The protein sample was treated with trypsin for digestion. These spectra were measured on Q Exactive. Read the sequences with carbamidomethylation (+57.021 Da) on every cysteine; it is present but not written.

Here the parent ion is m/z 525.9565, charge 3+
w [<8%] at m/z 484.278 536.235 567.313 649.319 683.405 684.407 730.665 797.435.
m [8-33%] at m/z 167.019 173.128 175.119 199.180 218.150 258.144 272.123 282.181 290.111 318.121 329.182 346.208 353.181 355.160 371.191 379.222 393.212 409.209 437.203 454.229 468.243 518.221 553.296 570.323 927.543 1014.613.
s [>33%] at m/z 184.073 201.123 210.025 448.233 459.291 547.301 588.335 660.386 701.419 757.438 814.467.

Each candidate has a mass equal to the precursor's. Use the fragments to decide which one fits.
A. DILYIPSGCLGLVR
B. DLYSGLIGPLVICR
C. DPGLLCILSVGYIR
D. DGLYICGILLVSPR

(B)

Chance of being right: 99%
Explained peaks: 175.119: y1; 448.233: y3; 547.301: y4; 660.386: y5; 757.438: y6; 379.222: y6++; 814.467: y7; 927.543: y8; 536.235: b5; 649.319: b6; 318.121: y2-NH3; 797.435: y7-NH3; 518.221: b5-H2O; 201.123: a2; 258.144: internal SGL